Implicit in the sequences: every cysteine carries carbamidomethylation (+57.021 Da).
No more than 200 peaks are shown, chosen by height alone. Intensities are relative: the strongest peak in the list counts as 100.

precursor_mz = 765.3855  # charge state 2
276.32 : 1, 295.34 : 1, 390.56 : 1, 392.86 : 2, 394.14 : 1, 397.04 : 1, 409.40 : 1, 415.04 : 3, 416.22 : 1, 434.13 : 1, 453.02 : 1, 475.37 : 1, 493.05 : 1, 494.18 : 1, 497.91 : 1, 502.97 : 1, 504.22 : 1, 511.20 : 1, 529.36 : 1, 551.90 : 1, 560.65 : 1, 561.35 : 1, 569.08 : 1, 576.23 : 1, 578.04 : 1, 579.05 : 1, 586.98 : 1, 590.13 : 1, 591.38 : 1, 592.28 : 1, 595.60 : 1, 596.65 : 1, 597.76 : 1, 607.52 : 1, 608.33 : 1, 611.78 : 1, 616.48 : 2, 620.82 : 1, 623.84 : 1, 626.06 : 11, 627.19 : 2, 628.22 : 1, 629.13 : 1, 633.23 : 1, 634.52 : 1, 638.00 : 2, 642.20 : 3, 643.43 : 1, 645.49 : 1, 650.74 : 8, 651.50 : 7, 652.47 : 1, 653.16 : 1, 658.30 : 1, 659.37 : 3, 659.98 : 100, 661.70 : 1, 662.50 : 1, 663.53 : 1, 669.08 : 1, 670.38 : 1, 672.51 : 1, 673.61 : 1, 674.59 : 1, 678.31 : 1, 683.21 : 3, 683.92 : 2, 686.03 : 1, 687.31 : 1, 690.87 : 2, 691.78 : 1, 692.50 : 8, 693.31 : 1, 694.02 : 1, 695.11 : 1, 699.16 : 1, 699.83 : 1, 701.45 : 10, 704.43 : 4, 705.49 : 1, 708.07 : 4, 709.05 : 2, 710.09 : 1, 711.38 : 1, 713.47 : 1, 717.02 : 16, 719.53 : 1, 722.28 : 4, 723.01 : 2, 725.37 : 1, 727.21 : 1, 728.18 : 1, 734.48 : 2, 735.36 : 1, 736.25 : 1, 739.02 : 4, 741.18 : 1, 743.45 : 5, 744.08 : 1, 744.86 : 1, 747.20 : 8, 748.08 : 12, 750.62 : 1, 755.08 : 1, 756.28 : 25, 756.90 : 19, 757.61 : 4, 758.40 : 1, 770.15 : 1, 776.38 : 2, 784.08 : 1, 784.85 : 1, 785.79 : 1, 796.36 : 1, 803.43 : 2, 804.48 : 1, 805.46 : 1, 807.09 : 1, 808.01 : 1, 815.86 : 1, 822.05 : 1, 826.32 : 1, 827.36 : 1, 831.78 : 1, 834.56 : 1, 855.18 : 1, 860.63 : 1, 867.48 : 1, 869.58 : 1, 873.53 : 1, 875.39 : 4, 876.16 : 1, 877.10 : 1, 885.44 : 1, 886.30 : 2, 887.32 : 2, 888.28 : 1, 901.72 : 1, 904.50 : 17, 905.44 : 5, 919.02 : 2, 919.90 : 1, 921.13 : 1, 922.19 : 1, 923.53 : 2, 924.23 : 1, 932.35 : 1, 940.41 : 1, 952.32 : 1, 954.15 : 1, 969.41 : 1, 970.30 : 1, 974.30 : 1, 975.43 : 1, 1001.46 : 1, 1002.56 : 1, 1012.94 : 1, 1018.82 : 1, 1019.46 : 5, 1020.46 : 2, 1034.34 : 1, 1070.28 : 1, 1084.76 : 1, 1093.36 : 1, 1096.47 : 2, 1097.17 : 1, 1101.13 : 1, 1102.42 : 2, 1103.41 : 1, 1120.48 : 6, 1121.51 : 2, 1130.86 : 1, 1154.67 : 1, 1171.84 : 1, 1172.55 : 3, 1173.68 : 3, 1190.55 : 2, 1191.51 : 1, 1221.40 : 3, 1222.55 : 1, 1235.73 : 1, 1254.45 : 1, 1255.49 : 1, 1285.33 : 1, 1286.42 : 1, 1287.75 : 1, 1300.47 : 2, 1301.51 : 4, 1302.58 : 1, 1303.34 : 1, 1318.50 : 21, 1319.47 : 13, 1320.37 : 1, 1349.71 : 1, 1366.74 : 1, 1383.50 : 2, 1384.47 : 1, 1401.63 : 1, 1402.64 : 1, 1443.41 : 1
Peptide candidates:
1. PNPTTDTVNRGTEK - 99%
Bonds covered: 9 of 13 | Source protein: Aldehyde-alcohol dehydrogenase (C8U37_1337, A0A2T5I843) | Residues: 527-540 | Protein's organism: Trichococcus patagoniensis | Cleavage: one end was not made by the enzyme | Residues whose order the peaks leave open: N9-E13
Peak assignments: 626.06 is b6, 627.19 is b6 isotope, 659.98 is y12^2, 692.50 is b13^2, 704.43 is y6, 705.49 is y6 isotope, 717.02 is y13^2, 756.28 is precursor-H2O^2, 803.43 is y7, 804.48 is y7 isotope, 887.32 is y8-NH3, 888.28 is y8-NH3 isotope, 904.50 is y8, 905.44 is y8 isotope, 1019.46 is y9, 1020.46 is y9 isotope, 1120.48 is y10, 1121.51 is y10 isotope, 1221.40 is y11, 1222.55 is y11 isotope, 1300.47 is y12-H2O, 1301.51 is y12-NH3, 1302.58 is y12-NH3 isotope, 1318.50 is y12, 1319.47 is y12 isotope

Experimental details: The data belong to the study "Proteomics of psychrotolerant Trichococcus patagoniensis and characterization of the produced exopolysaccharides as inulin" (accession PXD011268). Species of origin: Trichococcus patagoniensis. Sample details: strain: DSM 18806T; material: cells; treatment: growth at 30 °C; extract: French press lysate, in-gel tryptic digest; fraction: gel slice a. Proteins were digested with trypsin. Instrument: LTQ Orbitrap; fragmentation: CID. Fragment tolerance: 0.5 m/z.